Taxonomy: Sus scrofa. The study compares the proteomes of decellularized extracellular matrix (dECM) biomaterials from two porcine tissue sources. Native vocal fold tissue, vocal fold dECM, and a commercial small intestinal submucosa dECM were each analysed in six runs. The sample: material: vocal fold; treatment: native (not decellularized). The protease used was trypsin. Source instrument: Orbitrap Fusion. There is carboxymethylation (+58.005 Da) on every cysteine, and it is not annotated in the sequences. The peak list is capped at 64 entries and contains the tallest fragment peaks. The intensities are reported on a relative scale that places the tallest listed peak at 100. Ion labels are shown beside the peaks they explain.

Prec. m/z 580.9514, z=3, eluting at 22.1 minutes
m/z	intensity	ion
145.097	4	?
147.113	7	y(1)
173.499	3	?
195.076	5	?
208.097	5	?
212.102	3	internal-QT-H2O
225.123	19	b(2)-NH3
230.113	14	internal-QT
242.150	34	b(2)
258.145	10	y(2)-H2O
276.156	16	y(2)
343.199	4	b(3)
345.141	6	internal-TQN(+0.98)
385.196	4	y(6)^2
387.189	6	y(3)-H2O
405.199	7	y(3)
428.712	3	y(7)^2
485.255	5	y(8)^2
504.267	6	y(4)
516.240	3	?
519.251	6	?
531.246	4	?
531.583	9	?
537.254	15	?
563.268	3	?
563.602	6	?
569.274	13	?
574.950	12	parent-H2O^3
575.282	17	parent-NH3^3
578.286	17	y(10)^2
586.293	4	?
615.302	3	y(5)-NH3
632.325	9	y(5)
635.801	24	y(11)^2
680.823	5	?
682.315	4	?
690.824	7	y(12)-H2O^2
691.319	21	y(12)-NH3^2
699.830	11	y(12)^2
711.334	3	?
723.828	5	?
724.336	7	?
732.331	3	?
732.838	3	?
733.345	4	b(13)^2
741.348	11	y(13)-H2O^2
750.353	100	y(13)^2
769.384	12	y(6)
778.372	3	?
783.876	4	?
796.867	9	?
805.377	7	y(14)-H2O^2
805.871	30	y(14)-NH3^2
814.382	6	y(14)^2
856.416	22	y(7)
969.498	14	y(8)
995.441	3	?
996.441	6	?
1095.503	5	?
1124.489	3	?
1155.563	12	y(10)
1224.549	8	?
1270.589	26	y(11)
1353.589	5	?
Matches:
#1 LQTQN(+0.98)GELSHQVEEK (99%)
Mods: deamidation on N5 | Elemental formula: C72H117N21O29 | Calculated mass: 1739.8326 Da | Precursor error: -0.1 ppm | Intensity explained: 77% | Cleavages seen: 13 of 14 | Observed mass: 1739.832 Da